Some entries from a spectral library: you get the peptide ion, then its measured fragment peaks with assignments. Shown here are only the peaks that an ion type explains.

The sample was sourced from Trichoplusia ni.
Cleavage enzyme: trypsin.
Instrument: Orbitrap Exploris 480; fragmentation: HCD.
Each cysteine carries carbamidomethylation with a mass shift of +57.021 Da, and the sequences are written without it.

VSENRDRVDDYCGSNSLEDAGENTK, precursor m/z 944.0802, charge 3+
593.776: 9999 [b10++]
1106.463: 9052 [b19++]
938.406: 8826 [p-NH3+++]
536.262: 5623 [b9++]
619.306: 4312 [y6+]
1235.013: 4282 [b22++]
938.074: 3780 [p-H2O+++]
248.160: 2913 [y2+]
1292.034: 2748 [b23++]
362.203: 2693 [y3+]
147.113: 2641 [y1+]
1141.982: 2278 [b20++]
1170.497: 2096 [b21++]
129.102: 2092 [y1-H2O+]
1644.679: 1998 [y15+]
1048.951: 1960 [b18++]
927.887: 1923 [b16++]
701.321: 1739 [b6+]
548.267: 1700 [y5+]
734.332: 1663 [y7+]
984.428: 1331 [b17++]
130.086: 1305 [y1-NH3+]
345.176: 1191 [y3-NH3+]
863.373: 1131 [y8+]
884.371: 1113 [b15++]
839.030: 1043 [y22+++]
1186.543: 1016 [b10+]
1342.558: 926 [b24++]
1065.457: 906 [y19++]
1071.523: 895 [b9+]
755.324: 820 [b12++]
1759.704: 760 [y16+]
Chance of being right: 99%

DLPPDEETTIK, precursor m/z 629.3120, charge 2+
515.258: 9999 [y9++]
932.457: 4904 [y8+]
201.123: 3718 [a2+]
466.732: 2198 [y8++]
1029.509: 2118 [y9+]
147.113: 1257 [y1+]
835.406: 783 [y7+]
129.102: 768 [y1-H2O+]
130.086: 721 [y1-NH3+]
229.118: 568 [b2+]
720.378: 397 [y6+]
568.224: 384 [PPDEE internal]
669.273: 308 [PPDEET internal]
260.197: 278 [y2+]
471.173: 257 [PDEE internal]
457.726: 231 [y8-H2O++]
361.244: 225 [y3+]
914.453: 198 [y8-H2O+]
439.182: 193 [PPDE internal]
673.267: 181 [PDEETT internal]
195.113: 179 [PP internal]
Chance of being right: 99%